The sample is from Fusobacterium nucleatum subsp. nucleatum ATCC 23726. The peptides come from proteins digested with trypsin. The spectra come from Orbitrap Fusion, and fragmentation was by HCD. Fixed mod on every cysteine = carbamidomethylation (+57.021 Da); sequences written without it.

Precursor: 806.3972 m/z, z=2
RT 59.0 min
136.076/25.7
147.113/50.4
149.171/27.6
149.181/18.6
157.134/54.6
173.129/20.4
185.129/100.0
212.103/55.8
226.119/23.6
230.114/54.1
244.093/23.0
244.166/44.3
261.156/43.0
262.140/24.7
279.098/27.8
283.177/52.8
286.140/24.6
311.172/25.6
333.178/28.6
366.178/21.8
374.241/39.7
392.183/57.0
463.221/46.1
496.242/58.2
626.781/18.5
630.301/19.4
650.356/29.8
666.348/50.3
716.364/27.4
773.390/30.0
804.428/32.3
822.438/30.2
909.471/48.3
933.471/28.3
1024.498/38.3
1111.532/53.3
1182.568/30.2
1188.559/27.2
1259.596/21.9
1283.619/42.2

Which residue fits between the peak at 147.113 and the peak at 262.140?
Delta = 115.027; match: aspartate (D) (residue mass 115.027).

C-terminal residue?
K (lysine).

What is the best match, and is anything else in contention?
1. AGTVTASN[Deamidated]SGVGLYADK, 0.99

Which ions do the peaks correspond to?
immonium Y at 136.076 | y1 at 147.113 | b3-H2O at 212.103 | b3 at 230.114 | y2 at 262.140 | b4-H2O at 311.172 | y3 at 333.178 | internal-LYAD at 463.221 | y4 at 496.242 | y6 at 666.348 | y8-H2O at 804.428 | y8 at 822.438 | y9 at 909.471 | y10 at 1024.498 | y11 at 1111.532 | y12 at 1182.568 | y13 at 1283.619

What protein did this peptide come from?
Autotransporter beta-domain protein (HMPREF0397_1159, D5RD74), residues 769 to 785.